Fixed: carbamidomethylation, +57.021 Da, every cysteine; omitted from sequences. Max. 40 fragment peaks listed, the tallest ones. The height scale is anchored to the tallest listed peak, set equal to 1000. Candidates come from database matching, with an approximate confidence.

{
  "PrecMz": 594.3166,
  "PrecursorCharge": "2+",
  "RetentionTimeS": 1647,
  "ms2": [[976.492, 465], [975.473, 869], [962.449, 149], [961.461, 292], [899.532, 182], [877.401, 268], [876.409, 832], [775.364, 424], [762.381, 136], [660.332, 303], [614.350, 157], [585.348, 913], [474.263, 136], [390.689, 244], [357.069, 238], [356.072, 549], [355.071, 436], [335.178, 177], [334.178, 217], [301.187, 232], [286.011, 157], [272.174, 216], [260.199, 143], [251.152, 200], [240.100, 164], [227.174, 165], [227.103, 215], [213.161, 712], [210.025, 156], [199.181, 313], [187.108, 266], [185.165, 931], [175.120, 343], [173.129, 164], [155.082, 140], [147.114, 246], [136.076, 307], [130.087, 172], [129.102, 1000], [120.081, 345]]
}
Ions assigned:
175.120 y1
474.263 y4
660.332 y6
775.364 y7
876.409 y8
975.473 y9
213.161 b2
185.165 a2
Peptide call: VIVTDADDALR (prob. 0.99)
Elemental formula: C50H86N14O19; Monoisotopic mass: 1186.6194 Da; Matched intensity: 34%; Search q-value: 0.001; Precursor neutral mass: 1186.619 Da

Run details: Protease: trypsin. Acquisition details: instrument LTQ Orbitrap Elite, fragmentation HCD.